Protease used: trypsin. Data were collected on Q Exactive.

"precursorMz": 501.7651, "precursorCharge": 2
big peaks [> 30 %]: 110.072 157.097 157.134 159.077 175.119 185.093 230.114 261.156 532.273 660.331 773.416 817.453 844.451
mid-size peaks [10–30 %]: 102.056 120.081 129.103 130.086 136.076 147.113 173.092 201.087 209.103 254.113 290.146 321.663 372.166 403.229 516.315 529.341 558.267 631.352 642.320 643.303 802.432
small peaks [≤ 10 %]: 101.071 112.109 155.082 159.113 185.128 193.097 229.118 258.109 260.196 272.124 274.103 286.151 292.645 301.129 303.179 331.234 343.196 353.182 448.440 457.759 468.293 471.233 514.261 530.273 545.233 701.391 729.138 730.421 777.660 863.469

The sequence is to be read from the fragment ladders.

The precursor ion at m/z 501.7651 carries charge 2+, so its neutral mass is 1001.516 Da.

y ions: C-terminus first, starting mass water plus a proton (19.018):
y1 175.119: +156.101 = R
y2 290.146: +115.027 = D
y3 403.229: +113.083 = L/I
y4 532.273: +129.044 = E
y5 660.331: +128.058 = Q
y6 773.416: +113.085 = L/I
y7 844.451: +71.035 = A
Intact peptide (MH+) less the final y ion: 158.07 = perhaps A + S, or G + T (order unknown)

b series from the N-terminal end, starting value H+ (1.007):
b2 159.077: +158.070 = perhaps A + S, or G + T (order unknown)
b3 230.114: +71.037 = A
b4 343.196: +113.082 = L/I

From these steps alone: [gap 158.070]ALQELDR. I and L are not distinguished.

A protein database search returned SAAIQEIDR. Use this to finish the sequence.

158.070: SA, 158.069 by calculation
The whole peptide comes to 1001.514 Da, against 1001.516 measured.

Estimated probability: 0.99
Peak labels: y1 = 175.119 | y2 = 290.146 | y3 = 403.229 | y4 = 532.273 | y5 = 660.331 | y6 = 773.416 | y7 = 844.451 | b2 = 159.077 | b3 = 230.114 | b4 = 343.196 | y4-H2O = 514.261 | y5-H2O = 642.320 | y5-NH3 = 643.303 | y5-H2O^2+ = 321.663 | internal AI-CO = 157.134 | internal AI = 185.128 | internal ID = 229.118 | internal QE = 258.109 | imm Q = 101.071 | imm E = 102.056
Probable second peptide in the scan: SPSVYHAIK (2+), giving y1 = 147.113 | b2 = 185.093 | y2 = 260.196 | b3 = 272.124 | y3 = 331.234 | y4 = 468.293 | y5 = 631.352 | y6 = 730.421 | y7 = 817.453